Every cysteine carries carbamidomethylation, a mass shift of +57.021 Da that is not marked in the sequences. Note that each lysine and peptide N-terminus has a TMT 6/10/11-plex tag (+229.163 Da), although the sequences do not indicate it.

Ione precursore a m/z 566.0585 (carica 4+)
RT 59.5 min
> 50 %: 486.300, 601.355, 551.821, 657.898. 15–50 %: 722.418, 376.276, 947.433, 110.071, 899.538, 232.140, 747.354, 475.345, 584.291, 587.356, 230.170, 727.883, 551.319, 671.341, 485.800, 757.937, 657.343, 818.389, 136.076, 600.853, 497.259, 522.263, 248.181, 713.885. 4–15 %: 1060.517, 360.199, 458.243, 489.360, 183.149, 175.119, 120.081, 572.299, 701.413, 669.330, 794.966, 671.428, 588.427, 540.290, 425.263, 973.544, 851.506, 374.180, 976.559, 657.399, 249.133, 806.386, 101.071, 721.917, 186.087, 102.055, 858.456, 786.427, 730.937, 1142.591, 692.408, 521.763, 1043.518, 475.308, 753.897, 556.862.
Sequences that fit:
- TKPADMVIEAYSHGQR (prob. 99%)
Molecular formula: C93[13C]8H163N25[15N]2O29S; Precursor error: +0.4 ppm; Intensity explained: 53%; Cleavages seen: 10 of 15; Protein: Pyridoxal phosphate homeostasis protein (PLPBP, A0ABI7ZY91); Position in protein: 113-128; Observed mass: 2260.205 Da; Order not fixed by the main ion series: T1-D5, G14-Q15
Fragment matches: 175.12: y1 +R | 360.20: y3 +GQ | 497.26: y4 +H | 249.13: y4++ | 584.29: y5 +S | 747.35: y6 +Y | 374.18: y6++ | 818.39: y7 +A | 947.43: y8 +E | 1060.52: y9 +I | 486.30: b5++ | 551.82: b6++ +M | 601.36: b7++ +V | 657.90: b8++ +I | 722.42: b9++ +E | 757.94: b10++ +A | 186.09: internal-GQ | 101.07: Imm-Q | 102.06: Imm-E | 110.07: Imm-H | 136.08: Imm-Y | 230.17: tag ion

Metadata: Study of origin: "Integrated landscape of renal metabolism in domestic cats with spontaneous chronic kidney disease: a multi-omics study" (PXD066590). The sample was obtained from Felis catus. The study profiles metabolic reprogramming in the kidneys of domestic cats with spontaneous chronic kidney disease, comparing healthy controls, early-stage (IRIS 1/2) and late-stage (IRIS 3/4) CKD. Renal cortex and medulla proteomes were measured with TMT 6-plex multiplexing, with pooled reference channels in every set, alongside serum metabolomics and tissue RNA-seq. The sample: material: kidney medulla. Digestion of the proteins employed trypsin. Mass spectrometer: Orbitrap Fusion Lumos.